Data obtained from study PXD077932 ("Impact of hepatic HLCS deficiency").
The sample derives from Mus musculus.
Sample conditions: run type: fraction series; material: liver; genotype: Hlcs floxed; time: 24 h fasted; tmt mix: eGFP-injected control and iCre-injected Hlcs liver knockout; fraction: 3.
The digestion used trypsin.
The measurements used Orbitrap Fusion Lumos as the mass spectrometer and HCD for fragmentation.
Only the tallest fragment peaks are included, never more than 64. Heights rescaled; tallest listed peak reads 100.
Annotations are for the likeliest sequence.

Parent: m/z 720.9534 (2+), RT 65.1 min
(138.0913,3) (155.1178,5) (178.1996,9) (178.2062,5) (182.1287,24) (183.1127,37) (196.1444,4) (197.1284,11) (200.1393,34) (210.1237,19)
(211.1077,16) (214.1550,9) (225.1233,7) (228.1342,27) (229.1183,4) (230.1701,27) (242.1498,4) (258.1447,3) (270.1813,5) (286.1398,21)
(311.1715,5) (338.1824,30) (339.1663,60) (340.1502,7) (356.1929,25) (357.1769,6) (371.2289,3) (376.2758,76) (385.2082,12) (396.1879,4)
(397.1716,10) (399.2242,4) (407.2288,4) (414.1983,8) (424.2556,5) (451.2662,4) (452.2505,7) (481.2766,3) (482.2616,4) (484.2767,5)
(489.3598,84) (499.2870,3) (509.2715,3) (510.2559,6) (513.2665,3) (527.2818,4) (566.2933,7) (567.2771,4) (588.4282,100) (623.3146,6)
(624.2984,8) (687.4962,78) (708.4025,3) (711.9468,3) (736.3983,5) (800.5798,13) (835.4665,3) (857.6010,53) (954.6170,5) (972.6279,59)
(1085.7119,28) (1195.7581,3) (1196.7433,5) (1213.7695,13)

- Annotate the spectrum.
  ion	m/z
y1 +K[TMT6plex]	376.2758
y2 +L	489.3598
y3 +V	588.4282
y4 +V	687.4962
y5 +L	800.5798
y6 +G	857.6010
y7 +D	972.6279
y8 +I	1085.7119
y9 +Q	1213.7695
b2 +QV	228.1342
b3 +Q	356.1929
y7-18	954.6170
y9-18	1195.7581
y9-17	1196.7433
b2-18	210.1237
b2-17	211.1077
b3-18	338.1824
b3-17	339.1663
b4-18	451.2662
b4-17	452.2505
b5-18	566.2933
b5-17	567.2771
b6-18	623.3146
b6-17	624.2984
b7-18	736.3983
b8-18	835.4665
a2	200.1393
parent-18^2	711.9468
internal-QI-28	214.1550
internal-ID	229.1183
internal-QI	242.1498
internal-GLV	270.1813
internal-IDG	286.1398
internal-QID	357.1769
internal-DGLV	385.2082
internal-IDGL	399.2242
internal-QIDG	414.1983
tag ion	230.1701

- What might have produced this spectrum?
  QVQIDGLVVLK[TMT6plex]
Confidence: 99%
Runners-up: none